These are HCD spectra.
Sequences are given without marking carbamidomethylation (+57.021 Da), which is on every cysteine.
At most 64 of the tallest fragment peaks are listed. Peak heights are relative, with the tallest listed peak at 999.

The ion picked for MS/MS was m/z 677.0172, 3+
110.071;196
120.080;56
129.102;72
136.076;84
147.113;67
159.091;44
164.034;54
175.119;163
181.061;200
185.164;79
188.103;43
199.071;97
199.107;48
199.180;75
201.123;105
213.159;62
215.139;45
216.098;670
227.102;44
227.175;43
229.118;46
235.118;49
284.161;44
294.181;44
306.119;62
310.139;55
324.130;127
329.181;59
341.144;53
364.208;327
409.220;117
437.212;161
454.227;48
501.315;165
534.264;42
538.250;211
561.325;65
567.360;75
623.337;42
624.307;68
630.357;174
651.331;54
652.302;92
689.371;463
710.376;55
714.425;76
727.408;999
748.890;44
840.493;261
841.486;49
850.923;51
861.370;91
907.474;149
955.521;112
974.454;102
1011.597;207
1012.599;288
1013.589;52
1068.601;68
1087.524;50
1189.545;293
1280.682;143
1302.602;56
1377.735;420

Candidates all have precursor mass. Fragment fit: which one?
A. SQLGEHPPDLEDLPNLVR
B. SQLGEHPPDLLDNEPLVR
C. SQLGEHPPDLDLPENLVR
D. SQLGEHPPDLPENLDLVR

SQLGEHPPDLDLPENLVR (C).

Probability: 0.99
Marked peaks: y1 = 175.119, y4 = 501.315, y5 = 630.357, y6 = 727.408, y6 2+ = 364.208, y7 = 840.493, y8 = 955.521, y9 = 1068.601, y11 = 1280.682, y12 = 1377.735, y12 2+ = 689.371, y16 2+ = 907.474, b2 = 216.098, b3 = 329.181, b6 = 652.302, b11 = 1189.545, y6-NH3 = 710.376, y13-H2O 2+ = 748.890, b2-NH3 = 199.071, a2 = 188.103, a6 = 624.307, int(LV-CO) = 185.164, int(PE-CO) = 199.107, int(DL-CO) = 201.123, int(LV) = 213.159, int(PE) = 227.102, int(DL) = 229.118, int(HP) = 235.118, int(GEH-H2O) = 306.119, int(PPD) = 310.139, int(GEH) = 324.130, int(PEN) = 341.144, int(LGEH) = 437.212, int(LPEN) = 454.227, int(PPDLD) = 538.250, int(PPDLDL) = 651.331, immonium H = 110.071